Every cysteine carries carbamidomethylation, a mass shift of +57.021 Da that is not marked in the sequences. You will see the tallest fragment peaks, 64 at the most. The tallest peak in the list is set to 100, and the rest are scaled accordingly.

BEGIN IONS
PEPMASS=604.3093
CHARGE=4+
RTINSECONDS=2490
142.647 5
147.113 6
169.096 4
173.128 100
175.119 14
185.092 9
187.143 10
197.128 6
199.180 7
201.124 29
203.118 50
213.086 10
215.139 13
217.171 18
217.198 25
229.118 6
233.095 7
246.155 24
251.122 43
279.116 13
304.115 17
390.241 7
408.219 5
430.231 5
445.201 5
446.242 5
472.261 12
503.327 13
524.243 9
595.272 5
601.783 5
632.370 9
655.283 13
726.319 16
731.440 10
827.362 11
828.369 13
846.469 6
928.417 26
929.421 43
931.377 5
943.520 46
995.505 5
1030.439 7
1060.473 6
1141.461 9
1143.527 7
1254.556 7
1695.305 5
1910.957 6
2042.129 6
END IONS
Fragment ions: 173.13 is a2, 943.52 is y8, 201.12 is b2, 503.33 is y4, 472.26 is y8++, 731.44 is y6, 632.37 is y5, 390.24 is y3, 147.11 is y1, 846.47 is y7
Leading candidate: TVQSEDEARQDVIPDVEISRK
Assignment confidence: very likely
PTMs: none
Monoisotopic mass: 2413.2085 Da
Precursor mass error: -0.2 ppm
Matched intensity: 32%
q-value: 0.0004
Source protein: MAP kinase-activating death domain protein (MADD, A0AAA9S059)
Position in protein: 985-1005
Taxon: Bos taurus
Precursor neutral mass: 2413.208 Da
Order not fixed by the main ion series: T1-V2, Q3-I13, S19-R20
Probable co-eluting peptide: FMTTAMYDAR/2 at m/z 603.77, with 175.12 is y1, 246.16 is y2, 279.12 is b2, 524.24 is y4, 655.28 is y5, 726.32 is y6, 928.42 is y8

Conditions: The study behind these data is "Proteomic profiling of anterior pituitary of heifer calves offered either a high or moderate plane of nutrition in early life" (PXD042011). Species of origin: Bos taurus. Recorded for this sample: material: anterior pituitary; treatment: high plane of nutrition; time: 21 weeks of age. Peptides were generated by digestion with trypsin. Instrument: Q Exactive HF (fragmentation by HCD).